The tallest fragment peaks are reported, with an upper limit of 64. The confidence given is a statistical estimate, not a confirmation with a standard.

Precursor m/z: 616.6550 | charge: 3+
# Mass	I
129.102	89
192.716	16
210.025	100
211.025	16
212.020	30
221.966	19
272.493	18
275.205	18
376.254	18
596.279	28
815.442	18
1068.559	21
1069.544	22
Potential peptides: {"KGDASHLATTEFDVTKK": "probable, 90%"}
Share of listed intensity explained: 42%
Bond coverage: 4 of 16
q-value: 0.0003
Observed mass: 1846.943 Da
Annotated peaks: 129.102: y_1-H2O, 596.279: b_6, 1068.559: y_9, 376.254: y_3, 275.205: y_2

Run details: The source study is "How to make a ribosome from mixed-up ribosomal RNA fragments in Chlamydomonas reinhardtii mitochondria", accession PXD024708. The sample under study is from Chlamydomonas reinhardtii. Proteolytic enzyme: trypsin. The experiment used Q Exactive as its mass spectrometer.